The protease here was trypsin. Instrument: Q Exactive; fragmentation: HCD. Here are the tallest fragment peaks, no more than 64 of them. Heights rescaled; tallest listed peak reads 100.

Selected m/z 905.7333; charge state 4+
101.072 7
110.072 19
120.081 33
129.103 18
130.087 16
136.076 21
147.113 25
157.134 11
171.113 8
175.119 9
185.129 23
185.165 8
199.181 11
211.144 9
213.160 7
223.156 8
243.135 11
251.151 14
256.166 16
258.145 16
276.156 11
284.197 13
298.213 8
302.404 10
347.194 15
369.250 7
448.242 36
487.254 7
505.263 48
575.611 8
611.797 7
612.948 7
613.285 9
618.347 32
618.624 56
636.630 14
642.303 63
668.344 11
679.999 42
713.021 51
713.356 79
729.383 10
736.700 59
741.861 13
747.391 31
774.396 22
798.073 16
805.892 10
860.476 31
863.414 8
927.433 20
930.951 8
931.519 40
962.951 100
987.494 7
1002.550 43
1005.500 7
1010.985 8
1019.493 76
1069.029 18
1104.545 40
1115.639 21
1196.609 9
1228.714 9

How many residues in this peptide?
It has 34 residues.

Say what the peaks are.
{"y1": 147.113, "y2": 276.156, "y3": 347.194, "y4": 448.242, "y5": 505.263, "y6": 618.347, "y7": 747.391, "y8": 860.476, "y9": 931.519, "y10": 1002.550, "y11": 1115.639, "y12": 1228.714, "b2": 251.151, "b11^2": 611.797, "b12^2": 668.344, "b13^2": 741.861, "b14^2": 805.892, "b15^3": 575.611, "b16^2": 927.433, "b16^3": 618.624, "b17^2": 962.951, "b17^3": 642.303, "b18^2": 1019.493, "b18^3": 679.999, "b19^2": 1069.029, "b19^3": 713.021, "b20^2": 1104.545, "b20^3": 736.700, "b21^3": 774.396, "b22^2": 1196.609, "b22^3": 798.073, "y1-H2O": 129.103, "y1-NH3": 130.087, "y2-H2O": 258.145, "y5-H2O": 487.254, "y7-H2O": 729.383, "b18-NH3^2": 1010.985, "a2": 223.156, "AL-CO internal": 157.134, "VA internal": 171.113, "AL internal": 185.129, "LV-CO internal": 185.165, "LV internal": 213.160, "LE internal": 243.135, "ALA internal": 256.166, "ALV internal": 284.197, "LAL internal": 298.213, "ALAL internal": 369.250, "imm. Q": 101.072, "imm. H": 110.072, "b19^3 iso1": 713.356}

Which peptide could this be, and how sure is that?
{"HLVTM(ox)ATSEHVIM(ox)QNEALVALALIAALELGTAEK": "near certain"}

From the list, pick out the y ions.
y1, y2, y3, y4, y5, y6, y7, y8, y9, y10, y11 and y12.

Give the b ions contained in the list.
b2, b11, b12, b13, b14, b15, b16, b17, b18, b19, b20, b21 and b22.

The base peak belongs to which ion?
mz=962.951; ion=b17^2; description=the first 17 residues (HLVTMATSEHVIMQNEA), charge 2+

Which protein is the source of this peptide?
Rap1 GTPase-GDP dissociation stimulator 1 (RAP1GDS1, P52306), residues 494 to 527.